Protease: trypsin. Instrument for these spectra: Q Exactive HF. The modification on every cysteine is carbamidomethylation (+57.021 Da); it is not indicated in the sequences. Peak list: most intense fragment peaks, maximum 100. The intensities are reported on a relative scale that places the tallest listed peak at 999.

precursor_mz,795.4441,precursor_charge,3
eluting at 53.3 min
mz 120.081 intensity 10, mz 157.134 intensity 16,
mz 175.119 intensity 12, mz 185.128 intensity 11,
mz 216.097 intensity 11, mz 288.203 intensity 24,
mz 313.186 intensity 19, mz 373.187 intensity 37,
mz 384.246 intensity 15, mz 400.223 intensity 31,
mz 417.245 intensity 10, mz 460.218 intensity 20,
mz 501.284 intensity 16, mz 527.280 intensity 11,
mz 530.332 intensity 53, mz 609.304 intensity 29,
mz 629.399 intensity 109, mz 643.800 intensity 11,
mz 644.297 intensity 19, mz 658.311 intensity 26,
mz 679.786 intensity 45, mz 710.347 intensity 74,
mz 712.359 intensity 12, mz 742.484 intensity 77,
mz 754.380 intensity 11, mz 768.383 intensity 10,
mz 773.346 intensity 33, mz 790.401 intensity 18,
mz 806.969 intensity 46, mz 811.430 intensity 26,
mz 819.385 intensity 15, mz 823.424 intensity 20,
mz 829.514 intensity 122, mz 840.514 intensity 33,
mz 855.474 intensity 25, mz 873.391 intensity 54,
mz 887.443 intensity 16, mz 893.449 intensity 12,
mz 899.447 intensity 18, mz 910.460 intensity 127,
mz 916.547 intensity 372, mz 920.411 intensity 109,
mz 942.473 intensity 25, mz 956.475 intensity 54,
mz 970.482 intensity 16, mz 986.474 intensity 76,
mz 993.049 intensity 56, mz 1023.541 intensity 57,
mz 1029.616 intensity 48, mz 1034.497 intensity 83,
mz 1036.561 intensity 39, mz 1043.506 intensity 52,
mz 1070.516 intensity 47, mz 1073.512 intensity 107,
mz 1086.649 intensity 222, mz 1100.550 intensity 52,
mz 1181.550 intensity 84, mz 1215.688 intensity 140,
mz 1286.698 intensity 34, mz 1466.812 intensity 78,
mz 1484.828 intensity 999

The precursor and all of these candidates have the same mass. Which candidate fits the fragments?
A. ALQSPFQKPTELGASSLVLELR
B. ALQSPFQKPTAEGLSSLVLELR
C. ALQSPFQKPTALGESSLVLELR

Best fit: B
The b and y ion matches total 15 for A, 18 for B and 16 for C.

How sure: 0.99
Interpreted peaks:
1484.83  y(14)
916.55  y(8)
1086.65  y(10)
1215.69  y(11)
829.51  y(7)
629.40  y(5)
1466.81  y(14)-H2O
742.48  y(6)
993.05  y(18)++
530.33  y(4)
1029.62  y(9)
806.97  y(15)++
1036.56  y(19)++
373.19  internal-PFQ
400.22  b(4)
288.20  y(2)
460.22  internal-QSPF
313.19  b(3)
157.13  a(2)
501.28  internal-PFQK
175.12  y(1)
754.38  b(7)-H2O
185.13  b(2)
216.10  internal-QS
120.08  imm(F)
417.25  y(3)